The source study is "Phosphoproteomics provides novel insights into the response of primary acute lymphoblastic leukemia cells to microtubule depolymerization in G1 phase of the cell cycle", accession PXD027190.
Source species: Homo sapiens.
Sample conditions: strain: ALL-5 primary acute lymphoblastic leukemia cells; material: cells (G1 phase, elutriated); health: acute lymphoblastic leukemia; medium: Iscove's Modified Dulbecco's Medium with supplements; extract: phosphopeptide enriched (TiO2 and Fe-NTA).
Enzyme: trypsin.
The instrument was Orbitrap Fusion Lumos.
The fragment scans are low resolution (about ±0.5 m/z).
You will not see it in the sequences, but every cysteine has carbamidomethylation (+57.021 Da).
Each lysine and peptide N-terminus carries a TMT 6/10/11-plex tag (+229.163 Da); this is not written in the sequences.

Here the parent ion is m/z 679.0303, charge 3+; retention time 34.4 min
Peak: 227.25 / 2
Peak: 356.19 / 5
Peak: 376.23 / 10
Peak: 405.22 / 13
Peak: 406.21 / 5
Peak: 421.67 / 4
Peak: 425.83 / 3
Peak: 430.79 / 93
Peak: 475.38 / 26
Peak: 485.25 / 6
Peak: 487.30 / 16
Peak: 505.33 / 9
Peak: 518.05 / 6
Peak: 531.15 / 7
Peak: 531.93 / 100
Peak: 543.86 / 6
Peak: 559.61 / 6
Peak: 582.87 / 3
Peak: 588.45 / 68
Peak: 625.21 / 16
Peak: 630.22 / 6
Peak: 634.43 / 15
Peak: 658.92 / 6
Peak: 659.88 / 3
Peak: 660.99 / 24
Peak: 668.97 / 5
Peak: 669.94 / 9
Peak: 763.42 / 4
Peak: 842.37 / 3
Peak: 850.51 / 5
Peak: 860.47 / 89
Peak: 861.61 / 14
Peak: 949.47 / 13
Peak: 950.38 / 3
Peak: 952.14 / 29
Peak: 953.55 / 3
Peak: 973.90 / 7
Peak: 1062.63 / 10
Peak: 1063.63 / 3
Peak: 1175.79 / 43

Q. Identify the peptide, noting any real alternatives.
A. DS(ph)IPQVLLPEEEK (0.99)

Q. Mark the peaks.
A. 376.23 is y1 | 505.33 is y2 | 634.43 is y3 | 763.42 is y4 | 860.47 is y5 | 430.79 is y5 2+ | 543.86 is y7 2+ | 625.21 is b3 | 850.51 is b5 | 949.47 is b6 | 475.38 is b6 2+ | 1062.63 is b7 | 531.93 is b7 2+ | 1175.79 is b8 | 588.45 is b8 2+ | 842.37 is y5-H2O | 487.30 is y6 2+ or y2-H2O | 861.61 is y5 isotope | 950.38 is b6 isotope | 1063.63 is b7 isotope